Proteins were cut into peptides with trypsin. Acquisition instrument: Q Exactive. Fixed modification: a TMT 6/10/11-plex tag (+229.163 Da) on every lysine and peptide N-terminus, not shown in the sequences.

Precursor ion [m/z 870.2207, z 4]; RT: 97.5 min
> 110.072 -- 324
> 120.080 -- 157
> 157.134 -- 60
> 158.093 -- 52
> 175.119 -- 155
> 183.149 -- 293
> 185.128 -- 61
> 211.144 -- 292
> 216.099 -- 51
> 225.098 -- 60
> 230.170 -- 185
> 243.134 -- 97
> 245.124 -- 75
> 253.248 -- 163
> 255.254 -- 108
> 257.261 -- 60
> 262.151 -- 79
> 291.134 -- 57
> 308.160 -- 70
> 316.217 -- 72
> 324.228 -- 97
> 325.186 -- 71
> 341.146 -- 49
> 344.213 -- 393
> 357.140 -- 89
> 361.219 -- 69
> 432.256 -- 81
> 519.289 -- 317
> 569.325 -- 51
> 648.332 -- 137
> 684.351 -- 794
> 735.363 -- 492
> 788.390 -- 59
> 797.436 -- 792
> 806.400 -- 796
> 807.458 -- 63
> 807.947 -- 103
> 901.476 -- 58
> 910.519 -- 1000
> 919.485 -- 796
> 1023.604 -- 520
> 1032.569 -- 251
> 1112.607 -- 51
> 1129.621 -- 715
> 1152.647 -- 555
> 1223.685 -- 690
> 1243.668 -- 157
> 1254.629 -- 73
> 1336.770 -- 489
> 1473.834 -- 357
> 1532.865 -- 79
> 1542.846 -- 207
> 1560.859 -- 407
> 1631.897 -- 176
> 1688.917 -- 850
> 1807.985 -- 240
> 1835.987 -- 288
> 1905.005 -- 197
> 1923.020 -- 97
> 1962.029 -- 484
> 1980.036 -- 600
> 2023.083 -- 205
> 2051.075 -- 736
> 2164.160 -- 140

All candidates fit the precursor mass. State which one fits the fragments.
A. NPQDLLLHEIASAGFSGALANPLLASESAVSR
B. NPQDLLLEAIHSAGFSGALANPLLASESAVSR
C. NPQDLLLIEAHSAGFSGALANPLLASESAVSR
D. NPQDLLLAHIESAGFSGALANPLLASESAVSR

B, NPQDLLLEAIHSAGFSGALANPLLASESAVSR. b and y ions matched: 27 for A, 30 for B, 28 for C and 27 for D.

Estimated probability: 99%
Ion assignments:
110.07 immonium H
120.08 immonium F
157.13 AI-CO internal
158.09 y1-NH3
175.12 y1
183.15 PL-CO internal
185.13 AI internal
211.14 PL internal
216.10 SAG internal
225.10 HS internal
230.17 intact tag
243.13 LE internal
245.12 y2-NH3
262.15 y2
316.22 a1
324.23 PLL internal
325.19 NPL internal
341.15 PQD internal
344.21 b1
361.22 y3
432.26 y4
519.29 y5
569.33 b3
648.33 y6
684.35 b4
735.36 y7
788.39 y8-H2O
797.44 b5
806.40 y8
901.48 y9-H2O
910.52 b6
919.49 y9
1023.60 b7
1032.57 y10
1129.62 y11
1152.65 b8
1223.69 b9
1243.67 y12
1336.77 b10
1473.83 b11
1532.87 a12
1542.85 b12-H2O
1560.86 b12
1631.90 b13
1688.92 b14
1807.99 a15
1835.99 b15
1905.01 b16-H2O
1923.02 b16
1962.03 b17-H2O
1980.04 b17
2023.08 a18
2051.08 b18
2164.16 b19